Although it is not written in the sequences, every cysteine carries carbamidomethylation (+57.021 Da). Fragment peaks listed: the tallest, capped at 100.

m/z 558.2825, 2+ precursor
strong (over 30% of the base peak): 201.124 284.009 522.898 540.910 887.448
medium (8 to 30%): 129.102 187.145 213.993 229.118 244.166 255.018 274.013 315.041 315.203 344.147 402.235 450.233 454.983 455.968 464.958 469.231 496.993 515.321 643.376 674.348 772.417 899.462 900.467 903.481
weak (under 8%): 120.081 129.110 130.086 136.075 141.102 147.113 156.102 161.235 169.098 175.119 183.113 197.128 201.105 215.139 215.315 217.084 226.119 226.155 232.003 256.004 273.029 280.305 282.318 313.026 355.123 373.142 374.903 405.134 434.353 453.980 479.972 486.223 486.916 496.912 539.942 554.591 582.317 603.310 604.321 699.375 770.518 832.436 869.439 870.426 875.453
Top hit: N[Deamidated]LDEQLSAPK
Estimated confidence: very strong, 99%
Modifications: deamidation on N1
Calculated mass: 1114.5506 Da
Precursor error: -0.2 ppm
Matched intensity: 36%
Bonds covered: 8 of 9
From protein: CCR4-NOT transcription complex subunit 1 (CNOT1, A5YKK6)
Protein positions: 1311-1320
Species: Homo sapiens
Ion assignments: y1-H2O at 129.102; y1-NH3 at 130.086; y1 at 147.113; a2 at 201.124; y2-H2O at 226.155; b2 at 229.118; y2 at 244.166; y3 at 315.203; b3 at 344.147; y4 at 402.235; internal LDEQ at 486.223; y5 at 515.321; y6 at 643.376; y7 at 772.417; y8-H2O at 869.439; y8-NH3 at 870.426; y8 at 887.448

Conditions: The sample was sourced from Homo sapiens. Digestion: trypsin. The spectra were recorded with HCD fragmentation.